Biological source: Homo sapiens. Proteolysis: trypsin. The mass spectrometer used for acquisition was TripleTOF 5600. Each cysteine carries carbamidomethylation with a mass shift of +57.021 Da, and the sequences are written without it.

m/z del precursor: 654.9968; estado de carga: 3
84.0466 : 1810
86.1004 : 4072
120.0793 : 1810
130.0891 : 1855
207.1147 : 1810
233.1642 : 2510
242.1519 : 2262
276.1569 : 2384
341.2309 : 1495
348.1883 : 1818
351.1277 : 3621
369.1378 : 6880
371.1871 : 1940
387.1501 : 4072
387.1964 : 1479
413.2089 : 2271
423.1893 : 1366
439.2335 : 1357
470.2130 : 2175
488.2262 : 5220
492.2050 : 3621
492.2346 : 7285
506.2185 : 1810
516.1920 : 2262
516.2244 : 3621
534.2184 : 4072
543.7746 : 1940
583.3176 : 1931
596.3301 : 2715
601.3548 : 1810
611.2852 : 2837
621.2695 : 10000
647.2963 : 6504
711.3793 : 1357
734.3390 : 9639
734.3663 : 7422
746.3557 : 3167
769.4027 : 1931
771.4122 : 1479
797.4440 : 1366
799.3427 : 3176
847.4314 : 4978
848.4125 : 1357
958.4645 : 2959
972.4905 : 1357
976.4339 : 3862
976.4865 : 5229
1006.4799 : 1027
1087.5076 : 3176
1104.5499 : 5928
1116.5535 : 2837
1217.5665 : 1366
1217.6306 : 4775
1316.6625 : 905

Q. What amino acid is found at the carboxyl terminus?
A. It is lysine (K).

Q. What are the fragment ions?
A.
  276.1569 y2 +EK
  492.2346 y4 +SE
  621.2695 y5 +E
  734.3663 y6 +L
  847.4314 y7 +I
  976.4865 y8 +E
  1104.5499 y9 +Q
  1217.6306 y10 +L
  387.1501 b4
  534.2184 b5 +F
  647.2963 b6 +L
  1116.5535 b10
  958.4645 y8-18
  1087.5076 y9-17
  543.7746 y9-18(2+)
  369.1378 b4-18
  242.1519 int. LQ
  423.1893 int. STSF
  120.0793 immonium F

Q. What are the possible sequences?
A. {"(pyro)-QSTSFLVLQEILESEEK": "99%"}

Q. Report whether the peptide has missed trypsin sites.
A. No missed sites.

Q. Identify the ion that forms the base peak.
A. m/z 621.2695 represents y5, namely the last 5 residues (ESEEK), charge 1+.

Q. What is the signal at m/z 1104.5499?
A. Peak at m/z 1104.5499, assigned y9: the last 9 residues (QEILESEEK), charge 1+.

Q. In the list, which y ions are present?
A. y2, y4, y5, y6, y7, y8, y9 and y10.